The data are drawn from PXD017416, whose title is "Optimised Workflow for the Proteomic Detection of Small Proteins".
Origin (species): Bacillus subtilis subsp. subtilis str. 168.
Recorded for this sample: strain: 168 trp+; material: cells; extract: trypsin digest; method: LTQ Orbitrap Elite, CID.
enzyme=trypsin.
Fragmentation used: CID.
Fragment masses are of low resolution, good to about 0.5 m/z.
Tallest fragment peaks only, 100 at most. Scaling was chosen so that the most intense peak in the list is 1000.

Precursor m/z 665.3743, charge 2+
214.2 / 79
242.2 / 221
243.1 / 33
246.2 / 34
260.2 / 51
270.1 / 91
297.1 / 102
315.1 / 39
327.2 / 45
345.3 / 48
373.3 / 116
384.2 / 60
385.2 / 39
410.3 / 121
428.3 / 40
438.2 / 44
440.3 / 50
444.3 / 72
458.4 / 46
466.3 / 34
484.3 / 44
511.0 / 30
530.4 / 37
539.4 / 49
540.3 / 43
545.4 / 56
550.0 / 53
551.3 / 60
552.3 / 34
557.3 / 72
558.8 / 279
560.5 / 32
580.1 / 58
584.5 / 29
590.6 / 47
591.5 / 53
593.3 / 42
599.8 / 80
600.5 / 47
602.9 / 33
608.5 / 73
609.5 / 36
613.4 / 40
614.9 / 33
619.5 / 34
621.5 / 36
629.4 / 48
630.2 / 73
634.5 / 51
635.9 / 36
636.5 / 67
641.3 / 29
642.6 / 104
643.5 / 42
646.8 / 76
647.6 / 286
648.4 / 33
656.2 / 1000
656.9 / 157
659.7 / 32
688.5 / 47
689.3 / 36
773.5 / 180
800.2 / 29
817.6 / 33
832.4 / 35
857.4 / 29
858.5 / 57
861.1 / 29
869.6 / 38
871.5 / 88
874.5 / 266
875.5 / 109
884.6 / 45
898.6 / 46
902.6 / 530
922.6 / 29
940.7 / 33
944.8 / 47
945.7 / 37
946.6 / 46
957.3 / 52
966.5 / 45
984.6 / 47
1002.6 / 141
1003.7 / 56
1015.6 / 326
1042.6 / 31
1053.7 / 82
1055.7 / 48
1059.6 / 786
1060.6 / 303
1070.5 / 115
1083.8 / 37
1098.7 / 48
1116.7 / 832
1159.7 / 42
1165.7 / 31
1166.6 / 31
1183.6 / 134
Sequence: NVTLENNTALLK
Match probability: 0.99
PTMs: none
Calculated mass: 1328.7300 Da
Bonds covered: 9 of 11
Source protein: Manganese-dependent inorganic pyrophosphatase (ppaC, P37487)
Residues: 279-290
Observed mass: 1328.734 Da
Specificity: one end was not made by the enzyme
Residues whose order the peaks leave open: N1-V2
Fragment matches:
ion	m/z
prec-H2O 2+	656.2
y10	1116.7
y8	902.6
y9	1015.6
y10 2+	558.8
y2-H2O	242.2
y7	773.5
b11	1183.6
b4-H2O	410.3
y3	373.3
b10	1070.5
b3-H2O	297.1
b2	214.2
b5	557.3
y4	444.3
y5	545.4
y2	260.2
b5-H2O	539.4
y8-H2O	884.6
b4	428.3
b3	315.1
b11-NH3	1166.6
b11-H2O	1165.7